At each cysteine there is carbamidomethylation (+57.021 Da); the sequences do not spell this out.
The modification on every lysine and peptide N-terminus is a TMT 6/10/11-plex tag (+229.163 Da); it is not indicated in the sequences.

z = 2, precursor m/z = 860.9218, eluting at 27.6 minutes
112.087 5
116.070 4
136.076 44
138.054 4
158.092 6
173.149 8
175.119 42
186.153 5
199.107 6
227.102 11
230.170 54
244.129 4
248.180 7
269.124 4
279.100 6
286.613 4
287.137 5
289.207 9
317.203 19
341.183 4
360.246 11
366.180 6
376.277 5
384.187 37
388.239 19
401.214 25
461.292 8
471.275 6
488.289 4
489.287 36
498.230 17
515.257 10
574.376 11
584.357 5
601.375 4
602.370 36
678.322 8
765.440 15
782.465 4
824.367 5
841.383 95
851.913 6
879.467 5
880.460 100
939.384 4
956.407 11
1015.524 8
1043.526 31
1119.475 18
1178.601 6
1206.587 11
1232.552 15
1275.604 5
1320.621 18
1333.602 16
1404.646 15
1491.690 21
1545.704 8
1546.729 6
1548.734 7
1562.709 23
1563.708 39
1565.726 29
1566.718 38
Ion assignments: 175.119 y1 +R; 401.214 y3 +PE; 515.257 y4 +N; 678.322 y5 +Y; 841.383 y6 +Y; 956.407 y7 +D; 1119.475 y8 +Y; 1232.552 y9 +L; 1333.602 y10 +T; 1404.646 y11 +A; 317.203 b1 +S; 388.239 b2 +A; 489.287 b3 +T; 602.370 b4 +L; 765.440 b5 +Y; 880.460 b6 +D; 1043.526 b7 +Y; 1206.587 b8 +Y; 1320.621 b9 +N; 1546.729 b11 +PE; 158.092 y1-NH3; 287.137 y2-NH3; 384.187 y3-NH3; 498.230 y4-NH3; 939.384 y7-NH3; 471.275 b3-H2O; 584.357 b4-H2O; 289.207 a1; 360.246 a2; 461.292 a3; 574.376 a4; 1015.524 a7; 851.913 precursor-H2O++; 199.107 internal-PE-CO; 227.102 internal-PE; 112.087 imm(R-NH3); 136.076 imm(Y); 230.170 whole tag
Best hit: SATLYDYYNPER (prob. 99%)
Elemental formula: C75[13C]4H114N17[15N]O25
Calculated mass: 1719.8307 Da
Explained intensity: 76%

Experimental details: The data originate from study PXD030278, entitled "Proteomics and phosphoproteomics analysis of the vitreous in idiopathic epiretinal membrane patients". The sample comes from Homo sapiens. Recorded for this sample: material: vitreous humor. Peptides were produced with trypsin as the protease. The instrument was Orbitrap Exploris 480, and the fragmentation method was HCD.